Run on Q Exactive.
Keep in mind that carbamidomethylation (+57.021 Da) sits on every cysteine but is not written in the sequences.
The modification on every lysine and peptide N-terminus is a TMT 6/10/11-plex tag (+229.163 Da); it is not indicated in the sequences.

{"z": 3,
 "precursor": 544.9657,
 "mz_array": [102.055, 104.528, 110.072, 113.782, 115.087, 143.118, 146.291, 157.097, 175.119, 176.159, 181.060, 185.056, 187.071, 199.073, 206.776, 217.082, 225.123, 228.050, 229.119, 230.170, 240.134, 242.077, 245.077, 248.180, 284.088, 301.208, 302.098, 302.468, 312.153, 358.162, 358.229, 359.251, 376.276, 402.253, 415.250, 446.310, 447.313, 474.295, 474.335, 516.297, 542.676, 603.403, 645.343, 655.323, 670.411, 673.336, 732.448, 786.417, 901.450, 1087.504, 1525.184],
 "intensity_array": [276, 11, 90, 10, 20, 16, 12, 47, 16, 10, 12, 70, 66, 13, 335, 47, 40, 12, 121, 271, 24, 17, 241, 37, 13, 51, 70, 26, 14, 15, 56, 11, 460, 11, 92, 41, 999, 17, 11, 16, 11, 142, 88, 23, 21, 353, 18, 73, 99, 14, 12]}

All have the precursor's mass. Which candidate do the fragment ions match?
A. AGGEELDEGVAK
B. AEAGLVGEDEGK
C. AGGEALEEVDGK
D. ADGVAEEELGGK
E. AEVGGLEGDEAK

A: AGGEELDEGVAK.

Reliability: 99%
Annotated peaks:
376.276,y1
447.313,y2
603.403,y4
732.448,y5
301.208,b1
358.229,b2
415.250,b3
673.336,b5
786.417,b6
901.450,b7
1087.504,b9
359.251,y1-NH3
655.323,b5-H2O
645.343,a5
157.097,internal-GV
187.071,internal-GE
217.082,internal-DE-CO
229.119,internal-LD
245.077,internal-DE
284.088,internal-DEG-H2O
302.098,internal-DEG
358.162,internal-ELD
102.055,immonium E
230.170,whole tag